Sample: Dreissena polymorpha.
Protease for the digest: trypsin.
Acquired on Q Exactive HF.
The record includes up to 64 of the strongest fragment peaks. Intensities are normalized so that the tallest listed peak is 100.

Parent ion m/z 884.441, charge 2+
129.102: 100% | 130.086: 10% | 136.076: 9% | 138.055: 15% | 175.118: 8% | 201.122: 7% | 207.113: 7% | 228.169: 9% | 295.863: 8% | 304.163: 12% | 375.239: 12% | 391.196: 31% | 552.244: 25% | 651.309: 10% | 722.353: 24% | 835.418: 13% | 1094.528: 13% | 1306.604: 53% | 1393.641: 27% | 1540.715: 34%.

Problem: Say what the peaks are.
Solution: 552.244 is y5, 651.309 is y6 +V, 722.353 is y7 +A, 835.418 is y8 +L, 1094.528 is y11 +GAM, 1306.604 is y13 +PD, 1393.641 is y14 +S, 1540.715 is y15 +F, 228.169 is b2 +VK, 375.239 is b3 +F, 129.102 is y1-H2O, 130.086 is y1-NH3

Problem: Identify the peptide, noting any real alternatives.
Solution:
1. VKFSPDGAMLAVC(cam)TGSK | secure, 99%

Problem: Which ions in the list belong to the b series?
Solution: b2 and b3.